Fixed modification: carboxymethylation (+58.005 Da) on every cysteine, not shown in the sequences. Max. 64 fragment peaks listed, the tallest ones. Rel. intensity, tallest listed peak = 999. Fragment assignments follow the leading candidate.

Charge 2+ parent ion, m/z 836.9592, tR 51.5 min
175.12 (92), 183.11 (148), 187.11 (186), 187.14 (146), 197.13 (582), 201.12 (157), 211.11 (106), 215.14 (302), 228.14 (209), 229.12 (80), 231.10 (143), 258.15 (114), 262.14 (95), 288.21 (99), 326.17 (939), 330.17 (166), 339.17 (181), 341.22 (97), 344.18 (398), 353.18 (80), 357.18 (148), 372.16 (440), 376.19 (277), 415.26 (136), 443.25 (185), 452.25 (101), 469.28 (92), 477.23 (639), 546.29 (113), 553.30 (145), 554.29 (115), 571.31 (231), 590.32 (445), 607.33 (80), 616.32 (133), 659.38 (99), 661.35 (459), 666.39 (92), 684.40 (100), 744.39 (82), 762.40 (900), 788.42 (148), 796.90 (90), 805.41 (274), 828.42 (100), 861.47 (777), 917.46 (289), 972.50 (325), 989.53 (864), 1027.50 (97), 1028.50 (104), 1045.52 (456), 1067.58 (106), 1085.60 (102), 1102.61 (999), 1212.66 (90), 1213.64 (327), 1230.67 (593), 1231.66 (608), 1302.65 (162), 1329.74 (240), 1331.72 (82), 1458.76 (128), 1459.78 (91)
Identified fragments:
- y2, 262.14
- y3, 376.19
- y4, 477.23
- y5, 590.32
- y6, 661.35
- y7, 762.40
- y8, 861.47
- y9, 989.53
- y10, 1102.61
- y11, 1230.67
- y12, 1329.74
- b2, 215.14
- b3, 344.18
- b4, 443.25
- b5, 571.31
- b6, 684.40
- y7-18, 744.39
- y9-17, 972.50
- y11-18, 1212.66
- y11-17, 1213.64
- y11-17^2+, 607.33
- b2-18, 197.13
- b3-18, 326.17
- b5-18, 553.30
- b5-17, 554.29
- a2, 187.14
- a4, 415.26
- VT-18 internal, 183.11
- VT internal, 201.12
- EV-18 internal, 211.11
- VQ internal, 228.14
- EV internal, 229.12
- TE internal, 231.10
- TEV internal, 330.17
- EVQ-18 internal, 339.17
- VQL internal, 341.22
- EVQ internal, 357.18
- VQLQ internal, 469.28
Hits:
* LTEVQLQVTALTNDK [99%]
Modifications: none; Formula: C72H125N19O26; Protein: Paramyosin (MEDL_24660, A0A8S3RM96); Protein positions: 640-654; Stretches of unproven order: L1-T2, D14-K15

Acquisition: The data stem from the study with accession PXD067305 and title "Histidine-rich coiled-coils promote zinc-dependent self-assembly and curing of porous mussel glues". Taxon: Mytilus edulis. Digestion of the proteins employed trypsin. Acquired on Orbitrap Fusion.